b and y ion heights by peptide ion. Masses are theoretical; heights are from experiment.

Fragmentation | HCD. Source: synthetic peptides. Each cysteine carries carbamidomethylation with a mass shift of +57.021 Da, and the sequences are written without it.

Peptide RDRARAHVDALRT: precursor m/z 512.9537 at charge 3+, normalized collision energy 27
120.0655[85%] y(1)
272.1353[46%] b(2)
460.2878[72%] y(4)
499.2736[100%] b(4)
539.2867[56%] b(9) 2+
631.3472[12%] b(11) 2+
633.3629[55%] y(11) 2+
811.4421[16%] y(7)

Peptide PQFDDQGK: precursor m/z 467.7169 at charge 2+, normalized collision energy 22
147.1128[6%] y(1)
204.1343[6%] y(2)
226.1186[57%] b(2)
332.1928[21%] y(3)
373.1870[5%] b(3)
419.1905[6%] y(7) 2+
447.2198[10%] y(4)
488.2140[6%] b(4)
562.2467[12%] y(5)
603.2409[22%] b(5)
709.3151[100%] y(6)
731.2995[2%] b(6)
788.3210[2%] b(7)
837.3737[26%] y(7)

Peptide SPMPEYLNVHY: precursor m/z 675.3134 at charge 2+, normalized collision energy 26
182.0812[3%] y(1)
185.0921[22%] b(2)
316.1326[9%] b(3)
319.1401[11%] y(2)
413.1853[1%] b(4)
418.2085[2%] y(3)
517.7507[42%] y(8) 2+
532.2514[6%] y(4)
542.2279[2%] b(5)
583.2710[21%] y(9) 2+
584.7764[7%] b(10) 2+
631.7974[6%] y(10) 2+
645.3355[5%] y(5)
705.2913[2%] b(6)
808.3988[8%] y(6)
818.3753[1%] b(7)
932.4182[2%] b(8)
937.4414[7%] y(7)
1031.4867[6%] b(9)
1034.4941[100%] y(8)
1165.5347[13%] y(9)
1168.5455[2%] b(10)

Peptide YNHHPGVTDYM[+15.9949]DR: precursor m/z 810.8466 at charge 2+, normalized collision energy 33
175.1190[16%] y(1)
415.1725[85%] b(3)
552.2314[40%] b(4)
600.2446[16%] y(4)
603.7640[11%] y(10) 2+
672.2935[7%] y(11) 2+
816.3193[6%] y(6)
972.4091[10%] y(8)
1021.4486[6%] b(9)
1069.4619[100%] y(9)
1206.5208[11%] y(10)

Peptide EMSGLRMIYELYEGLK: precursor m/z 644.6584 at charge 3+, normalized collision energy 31
147.1128[11%] y(1)
260.1969[5%] y(2)
261.0904[7%] b(2)
317.2183[27%] y(3)
361.7078[1%] y(6) 2+
446.2609[19%] y(4)
507.7608[2%] y(8) 2+
609.3243[45%] y(5)
674.3290[1%] b(6)
707.8736[14%] y(11) 2+
722.4083[50%] y(6)
764.4156[6%] y(12) 2+
792.9263[28%] y(13) 2+
805.3695[4%] b(7)
836.4424[100%] y(14) 2+
851.4509[37%] y(7)
901.9626[9%] y(15) 2+
918.4536[5%] b(8)
1014.5142[41%] y(8)
1081.5168[1%] b(9)
1127.5983[2%] y(9)
1210.5594[2%] b(10)

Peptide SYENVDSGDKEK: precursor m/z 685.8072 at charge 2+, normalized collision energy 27
147.1128[12%] y(1)
251.1026[78%] b(2)
276.1554[10%] y(2)
380.1452[28%] b(3)
404.2504[22%] y(3)
439.2167[1%] y(8) 2+
494.1881[26%] b(4)
496.2382[16%] y(9) 2+
519.2773[3%] y(4)
548.2331[7%] b(10) 2+
560.7595[75%] y(10) 2+
576.2988[8%] y(5)
593.2566[30%] b(5)
612.7544[1%] b(11) 2+
642.2911[23%] y(11) 2+
663.3308[52%] y(6)
708.2835[12%] b(6)
778.3577[100%] y(7)
795.3156[2%] b(7)
852.3370[1%] b(8)
877.4261[30%] y(8)
967.3640[5%] b(9)
991.4691[55%] y(9)
1095.4589[1%] b(10)
1120.5117[46%] y(10)
1224.5015[8%] b(11)

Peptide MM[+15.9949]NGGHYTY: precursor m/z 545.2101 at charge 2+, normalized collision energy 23
182.0812[100%] y(1)
279.0832[28%] b(2)
283.1288[32%] y(2)
292.1292[6%] y(4) 2+
322.6176[7%] b(6) 2+
404.1493[18%] b(7) 2+
454.6731[62%] b(8) 2+
479.6898[13%] y(8) 2+
644.2279[16%] b(6)
697.2940[9%] y(6)
807.2913[17%] b(7)
811.3369[71%] y(7)
958.3723[19%] y(8)

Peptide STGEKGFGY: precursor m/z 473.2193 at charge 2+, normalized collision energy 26
182.0812[21%] y(1)
189.0870[41%] b(2)
239.1026[19%] y(2)
246.1084[1%] b(3)
354.1716[1%] b(7) 2+
375.1510[2%] b(4)
379.1794[1%] y(7) 2+
382.6823[1%] b(8) 2+
386.1711[1%] y(3)
429.7032[14%] y(8) 2+
443.1925[1%] y(4)
503.2460[1%] b(5)
560.2675[2%] b(6)
571.2875[9%] y(5)
700.3301[6%] y(6)
707.3359[10%] b(7)
757.3515[100%] y(7)
764.3574[12%] b(8)
858.3992[5%] y(8)

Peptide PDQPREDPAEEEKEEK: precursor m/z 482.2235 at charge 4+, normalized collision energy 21
147.1128[17%] y(1)
213.0870[26%] b(2)
267.1501[9%] y(4) 2+
276.1554[54%] y(2)
331.6714[44%] y(5) 2+
341.1456[13%] b(3)
396.1927[27%] y(6) 2+
419.6881[95%] b(7) 2+
468.2145[15%] b(8) 2+
503.7331[36%] b(9) 2+
529.2495[32%] y(13) 3+
544.7590[75%] y(9) 2+
550.9129[100%] b(14) 3+
568.2543[39%] b(10) 2+
571.9357[78%] y(14) 3+
593.9271[28%] b(15) 3+
610.2780[86%] y(15) 3+
632.7756[32%] b(11) 2+
697.2969[11%] b(12) 2+

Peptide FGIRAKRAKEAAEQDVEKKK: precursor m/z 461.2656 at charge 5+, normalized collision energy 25
147.1128[17%] y(1)
202.1550[6%] y(3) 2+
205.0972[2%] b(2)
266.6763[2%] y(4) 2+
275.2078[6%] y(2)
316.2105[48%] y(5) 2+
358.8645[2%] y(9) 3+
373.7240[2%] y(6) 2+
386.5682[12%] b(10) 3+
403.3027[8%] y(3)
410.2473[22%] b(11) 3+
433.9263[18%] b(12) 3+
437.7533[10%] y(7) 2+
476.9405[19%] b(13) 3+
502.2746[10%] y(8) 2+
514.8275[9%] b(9) 2+
519.6267[14%] b(14) 3+
532.3453[21%] y(4)
537.7931[14%] y(9) 2+
557.9691[100%] b(15) 3+
573.3117[5%] y(10) 2+
579.3488[5%] b(10) 2+
614.8673[6%] b(11) 2+
631.4138[4%] y(5)
634.0060[2%] b(17) 3+
650.3859[4%] b(12) 2+
676.7043[4%] b(18) 3+
714.9072[6%] b(13) 2+
746.4407[4%] y(6)
836.4499[5%] b(15) 2+

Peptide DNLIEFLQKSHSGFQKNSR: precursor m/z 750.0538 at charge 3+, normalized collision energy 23
175.1190[4%] y(1)
230.0771[44%] b(2)
343.1612[50%] b(3)
376.1939[3%] y(3)
390.2116[2%] y(6) 2+
418.7223[2%] y(7) 2+
456.2453[16%] b(4)
462.2383[7%] y(8) 2+
530.7678[6%] y(9) 2+
574.2838[9%] y(10) 2+
585.2878[5%] b(5)
638.3312[10%] y(11) 2+
663.3461[6%] b(11) 2+
702.3605[13%] y(12) 2+
732.3563[6%] b(6)
735.3728[14%] b(13) 2+
758.9026[21%] y(13) 2+
779.4158[2%] y(6)
832.4368[44%] y(14) 2+
836.4373[6%] y(7)
845.4404[3%] b(7)
896.9581[100%] y(15) 2+
923.4694[9%] y(8)
953.5001[56%] y(16) 2+
1010.0422[11%] y(17) 2+